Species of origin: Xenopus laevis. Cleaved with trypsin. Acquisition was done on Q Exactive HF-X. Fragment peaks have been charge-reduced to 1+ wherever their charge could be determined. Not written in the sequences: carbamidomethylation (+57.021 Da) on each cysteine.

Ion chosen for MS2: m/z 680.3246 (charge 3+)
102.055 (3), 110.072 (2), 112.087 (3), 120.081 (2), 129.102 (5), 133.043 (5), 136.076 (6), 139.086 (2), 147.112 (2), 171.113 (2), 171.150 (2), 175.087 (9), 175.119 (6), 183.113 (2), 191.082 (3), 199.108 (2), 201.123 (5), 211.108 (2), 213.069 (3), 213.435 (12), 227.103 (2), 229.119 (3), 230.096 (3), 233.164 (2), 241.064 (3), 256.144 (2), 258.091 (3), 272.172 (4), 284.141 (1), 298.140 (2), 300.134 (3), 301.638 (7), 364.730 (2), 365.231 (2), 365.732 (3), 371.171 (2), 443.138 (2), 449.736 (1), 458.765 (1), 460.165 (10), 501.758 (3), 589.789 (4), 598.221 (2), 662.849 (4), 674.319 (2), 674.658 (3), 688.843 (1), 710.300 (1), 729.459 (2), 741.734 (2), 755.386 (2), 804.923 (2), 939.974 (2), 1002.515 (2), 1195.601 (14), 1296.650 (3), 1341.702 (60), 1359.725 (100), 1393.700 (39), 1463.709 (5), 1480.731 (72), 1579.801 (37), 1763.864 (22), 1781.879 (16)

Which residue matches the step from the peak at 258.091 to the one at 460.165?
The residue matching the gap of 202.074 is tryptophan (W) with oxidation, residue mass 202.074.

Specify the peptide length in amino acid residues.
Peptide length = 17 residues.

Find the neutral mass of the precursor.
2037.952 Da = 3 × (m/z − 1.00728).

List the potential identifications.
CPW[Oxidation]VSPTPAENCPVRPR
Certainty: 90%

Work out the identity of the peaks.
[(175.119, "y1"), (272.172, "y2"), (449.736, "y7(2+)"), (1195.601, "y10"), (1296.650, "y11"), (1393.700, "y12"), (1480.731, "y13"), (1579.801, "y14"), (1781.879, "y15"), (939.974, "y16(2+)"), (258.091, "b2"), (460.165, "b3"), (589.789, "y10-17(2+)"), (688.843, "y12-17(2+)"), (1463.709, "y13-17"), (1763.864, "y15-18"), (133.043, "a1"), (230.096, "a2"), (674.319, "parent-18(3+)"), (171.113, "int PT-28"), (199.108, "int PT"), (298.140, "int PAE"), (300.134, "int PW[Oxidation]"), (102.055, "imm. E"), (112.087, "imm. R-17"), (674.658, "parent-18(3+) isotope")]

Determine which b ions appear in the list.
b2 and b3.

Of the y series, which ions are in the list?
y1, y2, y7, y10, y11, y12, y13, y14, y15 and y16.